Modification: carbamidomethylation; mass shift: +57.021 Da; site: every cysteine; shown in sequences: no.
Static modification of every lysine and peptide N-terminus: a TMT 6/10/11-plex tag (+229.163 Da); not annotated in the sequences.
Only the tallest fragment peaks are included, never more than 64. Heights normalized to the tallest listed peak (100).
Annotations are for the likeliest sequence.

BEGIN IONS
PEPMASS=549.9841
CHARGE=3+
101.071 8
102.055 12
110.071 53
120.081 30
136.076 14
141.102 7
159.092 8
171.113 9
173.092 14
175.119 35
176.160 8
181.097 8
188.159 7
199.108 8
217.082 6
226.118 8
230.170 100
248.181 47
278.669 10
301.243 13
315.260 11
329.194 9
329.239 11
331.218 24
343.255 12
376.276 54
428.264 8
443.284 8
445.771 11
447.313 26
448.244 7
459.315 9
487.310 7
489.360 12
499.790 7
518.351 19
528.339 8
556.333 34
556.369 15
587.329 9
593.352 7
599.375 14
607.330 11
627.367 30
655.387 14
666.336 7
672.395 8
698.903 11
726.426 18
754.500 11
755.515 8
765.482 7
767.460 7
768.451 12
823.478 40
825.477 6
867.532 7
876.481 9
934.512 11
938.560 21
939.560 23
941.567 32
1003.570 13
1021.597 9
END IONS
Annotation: 101.071 imm(Q), 175.119 y1, 230.170 intact tag, 329.194 y3, 331.218 b1, 528.339 a3, 556.333 b3, 599.375 a4, 627.367 b4, 655.387 y6, 726.426 y7, 823.478 y8, 1003.570 y10-H2O
ID: TPQAPTPANLVGPR - 0.99
Elemental formula: C70[13C]4H123N20[15N]O21 | Calculated mass: 1646.9307 Da | Error: -0.1 ppm | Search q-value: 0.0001

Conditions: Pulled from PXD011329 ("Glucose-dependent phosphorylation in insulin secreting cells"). This sample is of Rattus norvegicus origin. The sample: strain: INS-1E; material: cell lysate; medium: Krebs-Ringer bicarbonate HEPES buffer; multiplexed conditions: high glucose 16.7 mM and low glucose 2.5 mM at 5, 30 and 60 min. Cleaved with trypsin. The mass spectrometer was LTQ Orbitrap Elite.